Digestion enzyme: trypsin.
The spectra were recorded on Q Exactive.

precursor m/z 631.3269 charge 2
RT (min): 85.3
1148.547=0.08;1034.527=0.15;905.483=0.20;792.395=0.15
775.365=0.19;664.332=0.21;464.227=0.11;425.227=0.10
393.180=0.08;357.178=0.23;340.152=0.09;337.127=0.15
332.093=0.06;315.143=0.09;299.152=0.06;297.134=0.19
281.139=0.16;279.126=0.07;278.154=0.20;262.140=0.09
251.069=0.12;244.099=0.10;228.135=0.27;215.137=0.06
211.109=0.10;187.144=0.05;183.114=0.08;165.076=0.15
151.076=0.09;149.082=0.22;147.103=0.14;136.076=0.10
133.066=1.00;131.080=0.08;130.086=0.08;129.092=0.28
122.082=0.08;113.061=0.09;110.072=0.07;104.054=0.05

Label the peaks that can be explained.
y2 +MK at 278.154; y3 +D at 393.180; y6 +SLA at 664.332; y7 +Q at 792.395; y8 +L at 905.483; y9 +E at 1034.527; y10 +N at 1148.547; b2 +LN at 228.135; b3 +E at 357.178; y1-NH3 at 130.086; y7-NH3 at 775.365; b2-NH3 at 211.109; b3-NH3 at 340.152; imm. M at 104.054

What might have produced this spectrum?
* LNELQSLADMK 99%

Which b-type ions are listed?
b2 and b3.